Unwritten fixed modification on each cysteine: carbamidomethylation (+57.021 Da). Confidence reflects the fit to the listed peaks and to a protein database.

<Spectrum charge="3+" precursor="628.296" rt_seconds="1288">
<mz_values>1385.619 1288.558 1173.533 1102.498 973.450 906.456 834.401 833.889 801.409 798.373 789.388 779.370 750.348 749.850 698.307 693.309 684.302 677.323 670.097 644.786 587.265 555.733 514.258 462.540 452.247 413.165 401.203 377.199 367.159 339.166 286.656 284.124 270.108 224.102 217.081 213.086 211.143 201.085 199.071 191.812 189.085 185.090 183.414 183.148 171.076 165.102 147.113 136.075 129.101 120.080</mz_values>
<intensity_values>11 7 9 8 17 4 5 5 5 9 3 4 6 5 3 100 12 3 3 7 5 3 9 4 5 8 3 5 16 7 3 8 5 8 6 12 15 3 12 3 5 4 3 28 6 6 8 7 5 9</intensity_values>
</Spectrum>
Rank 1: ESAPLPDAEGDSTVHTEK
How sure: 0.99
Also possible: -
Modified residues: none
Elemental formula: C78H123N21O33
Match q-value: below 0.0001
Protein: RNA-binding protein asd-2 (asd-2, G5EFF1)
Protein positions: 116-133
Taxon: Caenorhabditis elegans
Measured neutral mass: 1881.866 Da
Stretches of unproven order: E1-S2, G10-D11, S12-V14, T16-E17
Peak assignments: [(693.309, "y13^2"), (183.148, "internal-PL-CO"), (973.450, "y9"), (367.159, "b4-H2O"), (211.143, "internal-PL"), (199.071, "b2-H2O"), (213.086, "internal-PD"), (684.302, "y13-H2O^2"), (1385.619, "y13"), (514.258, "y4"), (798.373, "y15^2"), (1173.533, "y11"), (147.113, "y1"), (284.124, "internal-PDA"), (1102.498, "y10"), (413.165, "internal-PDAE"), (1288.558, "y12"), (644.786, "y12^2"), (217.081, "b2"), (750.348, "y14^2+i"), (129.101, "y1-H2O"), (270.108, "b3-H2O"), (189.085, "a2"), (587.265, "y11^2"), (801.409, "y7"), (749.850, "y14^2"), (833.889, "y16^2"), (377.199, "y3"), (185.090, "internal-PD-CO"), (789.388, "y15-H2O^2"), (201.085, "internal-AE"), (401.203, "y7^2")]

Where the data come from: Sample origin: Caenorhabditis elegans. Immunoprecipitation-mass spectrometry was used to identify protein components of PGL granules in heat-stressed Caenorhabditis elegans embryos. GFP::PGL-3 was pulled down with GFP-Trap beads from extracts of embryos grown at 26 °C and compared with a GFP-only control pull-down. Sample details: material: embryos; treatment: heat stress (26 °C); extract: GFP-Trap immunoprecipitation. Proteolytic enzyme: trypsin. Note that the data were acquired on Orbitrap Exploris 480 with HCD fragmentation.